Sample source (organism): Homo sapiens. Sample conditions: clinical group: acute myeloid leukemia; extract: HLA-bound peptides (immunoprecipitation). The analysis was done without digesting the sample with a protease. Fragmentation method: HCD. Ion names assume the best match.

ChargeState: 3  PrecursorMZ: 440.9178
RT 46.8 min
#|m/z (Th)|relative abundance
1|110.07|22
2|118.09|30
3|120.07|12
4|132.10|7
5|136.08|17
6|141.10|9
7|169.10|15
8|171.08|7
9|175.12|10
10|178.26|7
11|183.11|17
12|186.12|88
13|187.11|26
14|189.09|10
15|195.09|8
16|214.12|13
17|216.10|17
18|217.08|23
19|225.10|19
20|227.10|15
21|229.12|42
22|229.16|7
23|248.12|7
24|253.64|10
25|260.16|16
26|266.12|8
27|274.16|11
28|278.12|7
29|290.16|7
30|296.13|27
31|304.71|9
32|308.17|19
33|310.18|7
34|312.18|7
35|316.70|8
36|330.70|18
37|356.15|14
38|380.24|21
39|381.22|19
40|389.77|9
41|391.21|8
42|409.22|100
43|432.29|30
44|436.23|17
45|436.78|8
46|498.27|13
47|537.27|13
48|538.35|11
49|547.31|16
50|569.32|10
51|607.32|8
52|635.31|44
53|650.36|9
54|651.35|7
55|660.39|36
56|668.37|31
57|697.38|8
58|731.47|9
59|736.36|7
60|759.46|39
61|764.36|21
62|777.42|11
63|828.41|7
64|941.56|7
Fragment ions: 110.07 [imm. H], 120.07 [y(1)], 195.09 [b(2)], 216.10 [y(2)-H2O], 217.08 [y(2)-NH3], 274.16 [b(5)^2+], 330.70 [b(6)^2+], 380.24 [b(7)^2+], 436.78 [b(8)^2+], 547.31 [b(5)], 660.39 [b(6)], 759.46 [b(7)], 941.56 [b(9)-H2O]
Candidate: GHRPVLVLSQNT
P(correct): 0.99
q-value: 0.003 | Protein match: T-complex protein 1 subunit gamma (CCT3, P49368) | Species: Homo sapiens | Observed mass: 1319.732 Da | Residues whose order the peaks leave open: G1-H2, R3-V5, S9-N11